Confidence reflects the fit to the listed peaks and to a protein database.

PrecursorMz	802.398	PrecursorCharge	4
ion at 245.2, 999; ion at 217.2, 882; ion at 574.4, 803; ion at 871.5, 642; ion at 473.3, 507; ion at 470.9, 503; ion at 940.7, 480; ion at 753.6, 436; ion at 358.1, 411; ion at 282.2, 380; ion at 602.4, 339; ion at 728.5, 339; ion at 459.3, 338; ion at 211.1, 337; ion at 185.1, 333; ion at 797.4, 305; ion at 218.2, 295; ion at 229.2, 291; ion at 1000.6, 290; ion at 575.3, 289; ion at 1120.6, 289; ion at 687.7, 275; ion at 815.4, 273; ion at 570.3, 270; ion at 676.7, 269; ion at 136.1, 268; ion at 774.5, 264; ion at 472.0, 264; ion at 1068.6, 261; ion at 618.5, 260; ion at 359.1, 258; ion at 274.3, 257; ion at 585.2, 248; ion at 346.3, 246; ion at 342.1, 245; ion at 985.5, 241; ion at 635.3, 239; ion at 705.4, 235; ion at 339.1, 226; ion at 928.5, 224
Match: unidentified
Observed mass: 3205.563 Da

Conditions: Sampled organism(s): Mus musculus. The instrument was Orbitrap Fusion Lumos. The fragment scans are low resolution (about ±0.5 m/z).